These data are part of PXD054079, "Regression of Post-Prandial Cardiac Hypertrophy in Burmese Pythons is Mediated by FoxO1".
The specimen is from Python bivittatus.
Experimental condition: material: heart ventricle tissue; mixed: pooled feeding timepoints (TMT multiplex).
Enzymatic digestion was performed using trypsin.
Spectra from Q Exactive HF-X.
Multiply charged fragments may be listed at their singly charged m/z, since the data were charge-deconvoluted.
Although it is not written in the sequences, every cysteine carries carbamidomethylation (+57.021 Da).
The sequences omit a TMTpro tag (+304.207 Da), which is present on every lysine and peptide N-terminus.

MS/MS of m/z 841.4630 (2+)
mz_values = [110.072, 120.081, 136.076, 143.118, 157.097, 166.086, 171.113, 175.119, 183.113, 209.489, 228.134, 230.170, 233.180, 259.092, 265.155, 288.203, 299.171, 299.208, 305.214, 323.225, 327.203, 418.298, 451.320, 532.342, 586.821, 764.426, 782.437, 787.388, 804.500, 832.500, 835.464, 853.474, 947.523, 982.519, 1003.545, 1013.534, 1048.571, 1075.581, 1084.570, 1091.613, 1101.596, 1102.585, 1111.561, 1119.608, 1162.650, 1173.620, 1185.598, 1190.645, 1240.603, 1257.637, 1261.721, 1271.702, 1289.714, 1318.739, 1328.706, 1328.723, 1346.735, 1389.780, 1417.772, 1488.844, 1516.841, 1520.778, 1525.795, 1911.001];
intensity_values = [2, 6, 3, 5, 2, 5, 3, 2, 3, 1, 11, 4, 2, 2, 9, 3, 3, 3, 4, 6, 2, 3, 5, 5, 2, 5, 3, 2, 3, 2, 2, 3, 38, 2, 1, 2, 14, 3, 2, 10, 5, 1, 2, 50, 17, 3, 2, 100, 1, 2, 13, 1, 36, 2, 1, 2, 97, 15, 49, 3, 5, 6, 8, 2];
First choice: RGTGGVDTAAVGAVF (99%)
Modifications: only the fixed ones
Theoretical neutral mass: 1680.9120 Da
Matched intensity: 85%
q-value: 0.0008
Taxon: Python bivittatus
Order not shown by the fragments: R1-V6
Peak assignments:
* 120.08 = immonium F
* 143.12 = int. AV-28
* 157.10 = int. GV
* 166.09 = y1
* 171.11 = int. AV
* 228.13 = int. AVG
* 265.16 = y2
* 299.17 = int. AAVG
* 305.21 = whole tag
* 327.20 = int. VGAV
* 586.82 = b10-18(2+)
* 804.50 = a6
* 832.50 = b6
* 947.52 = b7
* 1048.57 = b8
* 1091.61 = a9
* 1101.60 = b9-18
* 1102.59 = b9-17
* 1119.61 = b9
* 1162.65 = a10
* 1173.62 = b10-17
* 1190.65 = b10
* 1261.72 = a11
* 1271.70 = b11-18
* 1289.71 = b11
* 1318.74 = a12
* 1328.72 = b12-18
* 1346.74 = b12
* 1389.78 = a13
* 1417.77 = b13
* 1488.84 = a14
* 1516.84 = b14